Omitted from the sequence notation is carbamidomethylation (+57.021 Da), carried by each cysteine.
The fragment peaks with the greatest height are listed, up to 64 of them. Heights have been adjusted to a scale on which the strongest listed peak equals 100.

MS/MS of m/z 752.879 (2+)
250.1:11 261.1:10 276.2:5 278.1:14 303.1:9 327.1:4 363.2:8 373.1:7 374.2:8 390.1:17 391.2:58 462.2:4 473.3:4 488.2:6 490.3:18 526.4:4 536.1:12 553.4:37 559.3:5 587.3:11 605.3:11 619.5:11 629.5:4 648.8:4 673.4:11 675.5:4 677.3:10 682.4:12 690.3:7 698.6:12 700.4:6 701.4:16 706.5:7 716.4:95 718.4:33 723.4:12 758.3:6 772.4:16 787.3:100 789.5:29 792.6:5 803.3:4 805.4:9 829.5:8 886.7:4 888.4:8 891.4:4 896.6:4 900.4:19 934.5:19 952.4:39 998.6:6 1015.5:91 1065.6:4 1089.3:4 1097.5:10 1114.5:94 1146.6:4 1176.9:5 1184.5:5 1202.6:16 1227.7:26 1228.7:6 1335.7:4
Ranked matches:
1) NYLVDIAYYSQR	99%
Modified residues: none
Molecular formula: C69H101N17O21
Bonds covered: 9 of 11
Precursor neutral mass: 1503.743 Da
Residues whose order the peaks leave open: N1-Y2, Q11-R12
Peak identities:
mz,ion
787.3,y6
716.4,y5
1114.5,y9
1015.5,y8
391.2,b3
952.4,b8
553.4,y4
718.4,b6
789.5,b7
1227.7,y10
934.5,b8-H2O
900.4,y7
490.3,b4
390.1,y3
772.4,b7-NH3
701.4,b6-NH3
1202.6,b10
278.1,b2
605.3,b5
250.1,a2
587.3,b5-H2O
261.1,b2-NH3
1097.5,b9-H2O or y9-NH3
303.1,y2
374.2,b3-NH3
363.2,a3
690.3,a6
998.6,y8-NH3
700.4,b6-H2O
1228.7,y10+i
1184.5,b10-H2O
473.3,b4-NH3

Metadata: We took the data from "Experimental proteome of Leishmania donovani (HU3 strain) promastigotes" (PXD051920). The origin of the sample is Leishmania donovani. Mid-log promastigotes lysed in SDS/urea buffer; S-Trap trypsin digestion or short-run SDS-PAGE in-gel digestion with trypsin or chymotrypsin; C18 desalting; nanoLC (180 min gradient, C18) on LTQ-Orbitrap Velos Pro, top-20 DDA with dynamic exclusion. Protein cleavage by trypsin. Tandem mass spectra were obtained on LTQ Orbitrap Velos. MS2 resolution: low (0.5 m/z tolerance).